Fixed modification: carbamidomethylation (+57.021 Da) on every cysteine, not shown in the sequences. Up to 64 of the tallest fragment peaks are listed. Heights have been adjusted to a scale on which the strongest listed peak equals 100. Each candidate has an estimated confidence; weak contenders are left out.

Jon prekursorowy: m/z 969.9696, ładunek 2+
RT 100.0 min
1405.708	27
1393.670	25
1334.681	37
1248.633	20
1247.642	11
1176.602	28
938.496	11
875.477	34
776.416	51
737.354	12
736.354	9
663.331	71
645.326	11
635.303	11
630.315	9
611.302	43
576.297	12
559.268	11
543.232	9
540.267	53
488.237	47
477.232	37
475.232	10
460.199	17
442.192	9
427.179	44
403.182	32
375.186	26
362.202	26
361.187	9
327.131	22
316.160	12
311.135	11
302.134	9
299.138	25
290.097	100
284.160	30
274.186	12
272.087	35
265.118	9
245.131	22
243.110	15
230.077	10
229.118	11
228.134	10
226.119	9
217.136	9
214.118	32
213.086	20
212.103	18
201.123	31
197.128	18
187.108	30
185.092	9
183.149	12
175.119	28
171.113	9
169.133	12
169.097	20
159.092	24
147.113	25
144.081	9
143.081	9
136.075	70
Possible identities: {"ASDLM(ox)ASASDVVLSVDNTK": "confident, 99%"}
Modified residues: oxidation on M5
Error: -0.3 ppm
Backbone bonds with an ion: 11 of 18
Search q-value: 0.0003
Assignments: y1 147.113, int SDV 302.134, y3 362.202, y4-NH3 460.199, y4 477.232, y5-NH3 559.268, y5 576.297, y6-H2O 645.326, y6 663.331, y7 776.416, y8 875.477, y11 1176.602, y12 1247.642, y13 1334.681, y14 1405.708

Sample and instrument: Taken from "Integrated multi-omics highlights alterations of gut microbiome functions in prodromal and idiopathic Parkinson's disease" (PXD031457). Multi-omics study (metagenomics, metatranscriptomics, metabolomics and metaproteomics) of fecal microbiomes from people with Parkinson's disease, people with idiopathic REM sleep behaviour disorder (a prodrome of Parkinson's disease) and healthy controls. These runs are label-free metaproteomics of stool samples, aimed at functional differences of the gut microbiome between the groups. Conditions of this sample: organism: human gut metagenome; material: feces. Proteins were digested with trypsin. MS instrument: Q Exactive HF.